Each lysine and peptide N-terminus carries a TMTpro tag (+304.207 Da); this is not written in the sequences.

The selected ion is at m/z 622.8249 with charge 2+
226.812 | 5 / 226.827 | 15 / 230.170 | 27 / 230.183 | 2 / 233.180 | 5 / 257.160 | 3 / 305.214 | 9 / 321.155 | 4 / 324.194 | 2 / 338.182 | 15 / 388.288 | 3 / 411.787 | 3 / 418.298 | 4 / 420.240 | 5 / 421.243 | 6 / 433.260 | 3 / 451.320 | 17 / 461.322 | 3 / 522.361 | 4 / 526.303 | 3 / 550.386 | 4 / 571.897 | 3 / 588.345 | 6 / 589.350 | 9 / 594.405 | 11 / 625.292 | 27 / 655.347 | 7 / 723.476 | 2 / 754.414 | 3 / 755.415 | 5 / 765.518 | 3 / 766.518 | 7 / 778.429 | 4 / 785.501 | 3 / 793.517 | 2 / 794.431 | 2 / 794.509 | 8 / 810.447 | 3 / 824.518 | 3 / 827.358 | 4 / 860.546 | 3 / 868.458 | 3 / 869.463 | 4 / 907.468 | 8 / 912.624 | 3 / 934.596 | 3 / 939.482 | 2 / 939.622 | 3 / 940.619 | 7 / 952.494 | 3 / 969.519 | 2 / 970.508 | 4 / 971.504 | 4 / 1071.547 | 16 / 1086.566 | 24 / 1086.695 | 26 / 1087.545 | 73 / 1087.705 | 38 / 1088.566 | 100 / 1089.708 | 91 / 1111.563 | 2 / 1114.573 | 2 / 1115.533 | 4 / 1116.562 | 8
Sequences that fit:
1) LSDGTEYR (probable, 90%)
PTMs: only the fixed ones
Chemical formula: C47[13C]7H86N12[15N]2O19
Mass error: -1.3 ppm
Matched intensity: 11%
Backbone bonds with an ion: 4 of 7
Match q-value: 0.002
Protein match: Putative protease (Bd0449, Q6MQL6)
Measured neutral mass: 1243.635 Da
Interpreted peaks: {"305.21": "intact tag", "321.16": "y(2)-NH3", "338.18": "y(2)", "418.30": "b(1)", "625.29": "y(5)", "778.43": "b(5)", "827.36": "y(7)", "907.47": "b(6)"}

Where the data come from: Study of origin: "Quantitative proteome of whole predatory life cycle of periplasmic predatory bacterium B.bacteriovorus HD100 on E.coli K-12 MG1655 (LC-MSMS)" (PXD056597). The sample originates from Bdellovibrio bacteriovorus HD100. The sample: strain: HD100 and K-12 MG1655; material: cell pellet; genotype: wild type; medium: Ca/HEPES buffer. Proteins were cut into peptides with trypsin. Acquisition instrument: Orbitrap Fusion Lumos.